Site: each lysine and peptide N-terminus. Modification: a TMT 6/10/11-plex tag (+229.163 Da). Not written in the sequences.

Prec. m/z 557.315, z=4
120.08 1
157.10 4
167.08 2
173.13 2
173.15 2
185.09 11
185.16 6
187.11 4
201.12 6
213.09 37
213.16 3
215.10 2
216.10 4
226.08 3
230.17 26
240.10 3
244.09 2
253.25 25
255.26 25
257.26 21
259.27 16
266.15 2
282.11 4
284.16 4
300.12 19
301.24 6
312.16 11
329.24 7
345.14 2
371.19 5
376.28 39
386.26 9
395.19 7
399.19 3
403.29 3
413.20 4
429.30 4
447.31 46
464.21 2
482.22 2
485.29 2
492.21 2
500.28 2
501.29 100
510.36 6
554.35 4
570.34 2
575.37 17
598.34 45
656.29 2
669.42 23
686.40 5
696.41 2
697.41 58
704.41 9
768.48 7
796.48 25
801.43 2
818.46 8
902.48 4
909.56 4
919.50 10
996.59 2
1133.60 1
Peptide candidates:
1. VGDPVVISPDVTNEQAK | confident, 99%
Molecular formula: C92[13C]8H166N22[15N]2O32
Matched intensity: 81%
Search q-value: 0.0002
Taxon: Pisum sativum
Precursor neutral mass: 2225.231 Da
Residues whose order the peaks leave open: D10-V11
Interpreted peaks: 376.28 [y1]; 447.31 [y2]; 575.37 [y3]; 704.41 [y4]; 818.46 [y5]; 919.50 [y6]; 1133.60 [y8]; 329.24 [b1]; 386.26 [b2]; 501.29 [b3]; 598.34 [b4]; 697.41 [b5]; 796.48 [b6]; 909.56 [b7]; 996.59 [b8]; 429.30 [y2-H2O]; 686.40 [y4-H2O]; 801.43 [y5-NH3]; 902.48 [y6-NH3]; 301.24 [a1]; 570.34 [a4]; 669.42 [a5]; 768.48 [a6]; 157.10 [int. SP-CO]; 167.08 [int. SP-H2O]; 173.13 [int. IS-CO]; 185.09 [int. SP]; 185.16 [int. VI-CO]; 187.11 [int. DV-CO]; 201.12 [int. IS]; 213.09 [int. DP]; 213.16 [int. VI]; 215.10 [int. DV]; 216.10 [int. TN]; 226.08 [int. NE-H2O]; 244.09 [int. NE]; 282.11 [int. SPD-H2O]; 300.12 [int. SPD]; 312.16 [int. DPV]; 345.14 [int. TNE]; 399.19 [int. SPDV]; 413.20 [int. ISPD]; 656.29 [int. PDVTNE]; 230.17 [tag ion]

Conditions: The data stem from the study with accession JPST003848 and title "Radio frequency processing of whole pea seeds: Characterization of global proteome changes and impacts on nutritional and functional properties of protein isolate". Taxonomy: Lathyrus oleraceus subsp. oleraceus. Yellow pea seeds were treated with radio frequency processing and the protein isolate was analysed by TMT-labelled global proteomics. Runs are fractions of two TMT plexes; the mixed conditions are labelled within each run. Experimental condition: material: seed protein isolate. Peptides were produced with trypsin as the protease. MS instrument: Q Exactive.